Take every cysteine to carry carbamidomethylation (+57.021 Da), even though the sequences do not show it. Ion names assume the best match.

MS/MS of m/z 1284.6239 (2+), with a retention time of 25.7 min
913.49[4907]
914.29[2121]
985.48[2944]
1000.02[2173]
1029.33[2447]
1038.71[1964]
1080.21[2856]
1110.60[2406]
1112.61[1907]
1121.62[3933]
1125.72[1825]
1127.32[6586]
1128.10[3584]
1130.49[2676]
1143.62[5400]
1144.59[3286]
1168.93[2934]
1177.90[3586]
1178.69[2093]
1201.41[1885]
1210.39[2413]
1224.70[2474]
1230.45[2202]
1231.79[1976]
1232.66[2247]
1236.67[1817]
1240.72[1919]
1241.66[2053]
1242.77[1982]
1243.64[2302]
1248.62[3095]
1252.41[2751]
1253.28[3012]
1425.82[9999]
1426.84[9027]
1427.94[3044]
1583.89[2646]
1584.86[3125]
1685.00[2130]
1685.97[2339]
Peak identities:
m/z 985.48: y9
m/z 1143.62: y11
m/z 1127.32: y21^2+
m/z 1177.90: y22^2+
m/z 1425.82: b13
m/z 1583.89: b15
m/z 1685.00: b16
m/z 1224.70: y12-H2O
m/z 1144.59: y11 isotope
m/z 1426.84: b13 isotope
m/z 1584.86: b15 isotope
m/z 1685.97: b16 isotope
Possible peptides:
* LTTPTYGDLNHLVSATM[Oxidation]SGVTTCL [moderate]
Neutral mass: 2567.233 Da

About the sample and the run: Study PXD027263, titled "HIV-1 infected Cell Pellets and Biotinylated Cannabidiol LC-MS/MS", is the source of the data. The sample material stems from Homo sapiens. The peptides come from proteins digested with trypsin. Recorded with CID fragmentation (instrument: Orbitrap Fusion). Fragment masses are of low resolution, good to about 0.5 m/z.